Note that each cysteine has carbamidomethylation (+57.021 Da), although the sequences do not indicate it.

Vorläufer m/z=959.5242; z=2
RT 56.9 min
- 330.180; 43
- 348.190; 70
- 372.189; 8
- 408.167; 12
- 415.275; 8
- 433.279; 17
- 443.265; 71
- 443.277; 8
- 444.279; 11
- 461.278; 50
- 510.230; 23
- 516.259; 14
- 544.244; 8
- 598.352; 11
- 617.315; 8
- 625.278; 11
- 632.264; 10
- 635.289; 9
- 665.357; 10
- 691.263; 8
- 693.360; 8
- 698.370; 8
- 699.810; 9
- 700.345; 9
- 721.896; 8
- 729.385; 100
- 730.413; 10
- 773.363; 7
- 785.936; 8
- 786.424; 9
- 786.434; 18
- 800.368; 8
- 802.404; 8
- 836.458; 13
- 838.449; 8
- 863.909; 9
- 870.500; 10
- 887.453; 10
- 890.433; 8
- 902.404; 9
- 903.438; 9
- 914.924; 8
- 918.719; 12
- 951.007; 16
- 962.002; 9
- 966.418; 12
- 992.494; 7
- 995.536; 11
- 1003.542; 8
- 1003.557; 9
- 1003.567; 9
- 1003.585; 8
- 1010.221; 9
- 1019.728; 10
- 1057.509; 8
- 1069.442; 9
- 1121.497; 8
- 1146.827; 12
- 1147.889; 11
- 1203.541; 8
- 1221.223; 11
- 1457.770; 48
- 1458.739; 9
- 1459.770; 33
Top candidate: VFTIPLDEPLQAQYGVK (fairly confident, 90%)
PTMs: none
Theoretical neutral mass: 1917.0248 Da
Precursor mass error: +4.7 ppm
Protein match: 50S ribosomal protein L24 (NEF87_003557, A0ABY6HY79)
Residues: 26-42
Neutral mass: 1917.034 Da
Residues the ladder does not order: V1-F2, P5-D7, P9-Q11, A12-K17
Peak annotations:
- 665.357: y_6
- 1003.557: y_9
- 1457.770: y_13
- 729.385: y_13++
- 785.936: y_14++
- 836.458: y_15++
- 348.190: b_3
- 461.278: b_4
- 786.434: b_7
- 330.180: b_3-H2O
- 443.265: b_4-H2O
- 433.279: a_4
- 951.007: p-NH3++

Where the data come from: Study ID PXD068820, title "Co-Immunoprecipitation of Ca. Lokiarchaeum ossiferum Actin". The material is from Candidatus Lokiarchaeum ossiferum. Recorded for this sample: material: formaldehyde-crosslinked cell lysate; treatment: IgG beads (control); extract: immunoprecipitation, on-bead digest. Digest: trypsin. Which instrument? timsTOF HT.